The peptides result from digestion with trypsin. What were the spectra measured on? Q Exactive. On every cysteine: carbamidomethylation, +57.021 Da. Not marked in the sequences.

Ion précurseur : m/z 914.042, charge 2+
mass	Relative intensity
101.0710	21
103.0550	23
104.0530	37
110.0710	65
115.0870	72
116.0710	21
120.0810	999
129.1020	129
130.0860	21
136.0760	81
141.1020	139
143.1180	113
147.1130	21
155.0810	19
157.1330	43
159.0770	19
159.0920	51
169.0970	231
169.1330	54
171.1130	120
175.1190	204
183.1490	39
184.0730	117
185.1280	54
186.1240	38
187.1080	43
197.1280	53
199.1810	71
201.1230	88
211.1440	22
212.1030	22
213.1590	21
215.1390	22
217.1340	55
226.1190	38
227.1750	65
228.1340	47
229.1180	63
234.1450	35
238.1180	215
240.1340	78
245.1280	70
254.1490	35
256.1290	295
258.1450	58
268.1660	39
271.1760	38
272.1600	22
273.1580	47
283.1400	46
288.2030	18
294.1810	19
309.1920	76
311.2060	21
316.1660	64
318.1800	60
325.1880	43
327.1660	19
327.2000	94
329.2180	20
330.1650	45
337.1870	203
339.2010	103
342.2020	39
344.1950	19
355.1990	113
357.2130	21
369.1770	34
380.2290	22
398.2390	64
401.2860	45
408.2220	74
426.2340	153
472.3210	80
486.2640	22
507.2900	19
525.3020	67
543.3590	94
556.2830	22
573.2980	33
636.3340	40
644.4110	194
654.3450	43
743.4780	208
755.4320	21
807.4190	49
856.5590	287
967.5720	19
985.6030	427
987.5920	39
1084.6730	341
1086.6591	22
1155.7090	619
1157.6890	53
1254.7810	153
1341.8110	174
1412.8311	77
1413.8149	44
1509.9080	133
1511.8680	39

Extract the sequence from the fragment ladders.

Given a precursor m/z of 914.042 and a charge of 2+, the neutral mass equals 1826.069 Da.

y-ion series, C-terminus onward, starting at 19.018 (water plus a proton):
y1 175.1190: +156.1012 = R
y2 288.2030: +113.0840 = L/I
y3 401.2860: +113.0830 = L/I
y4 472.3210: +71.0350 = A
y5 543.3590: +71.0380 = A
y6 644.4110: +101.0520 = T
y7 743.4780: +99.0670 = V
y8 856.5590: +113.0810 = L/I
y9 985.6030: +129.0440 = E
y10 1084.6730: +99.0700 = V
y11 1155.7090: +71.0360 = A
y12 1254.7810: +99.0720 = V
y13 1341.8110: +87.0300 = S
y14 1412.8311: +71.0201 = A
MH+ exceeds the last y ion by 414.25, corresponding to an open gap

Take a proton (1.007) as the start and read the b series from the N-terminus:
b2 171.1130: +170.1057 = possibly A + V, or G + L/I
b3 318.1800: +147.0670 = F
b5 486.2640: +168.0840 = possibly A + P
b6 573.2980: +87.0340 = S

Given the precursor mass, the b ion at 318.1800 and the y ion at 1412.8311 break bonds that are 97.07 apart: P

So far the sequence reads (170.1057 Da)FPASVAVELVTAALLR, with masses in place of the unread parts. L = Leu or Ile.

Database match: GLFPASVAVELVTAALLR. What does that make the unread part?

170.1057 = GL (calculated 170.106)
Calculated mass 1826.067 Da; observed 1826.069 Da.

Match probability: 0.99
Peak identities: 175.1190 y(1)+ +R, 288.2030 y(2)+ +L, 401.2860 y(3)+ +L, 472.3210 y(4)+ +A, 543.3590 y(5)+ +A, 644.4110 y(6)+ +T, 743.4780 y(7)+ +V, 856.5590 y(8)+ +L, 985.6030 y(9)+ +E, 1084.6730 y(10)+ +V, 1155.7090 y(11)+ +A, 1254.7810 y(12)+ +V, 1341.8110 y(13)+ +S, 1412.8311 y(14)+ +A, 1509.9080 y(15)+ +P, 171.1130 b(2)+ +GL, 318.1800 b(3)+ +F, 486.2640 b(5)+ +PA, 573.2980 b(6)+ +S, 271.1760 y(2)-NH3+, 143.1180 a(2)+, 141.1020 internal PA-CO, 157.1330 internal AL-CO, 159.0770 internal AS, 169.0970 internal PA, 185.1280 internal AL, 187.1080 internal SV, 199.1810 internal LL-CO, 201.1230 internal VT, 213.1590 internal LV, 217.1340 internal FP-CO, 227.1750 internal LL, 229.1180 internal VE, 238.1180 internal PAS-H2O, 240.1340 internal ASV-H2O, 245.1280 internal FP, 254.1490 internal VTA-H2O, 256.1290 internal PAS, 258.1450 internal ASV, 272.1600 internal VTA, 316.1660 internal FPA, 342.2020 internal VEL, 355.1990 internal PASV, 357.2130 internal SVAV, 426.2340 internal PASVA, 525.3020 internal PASVAV, 120.0810 immonium F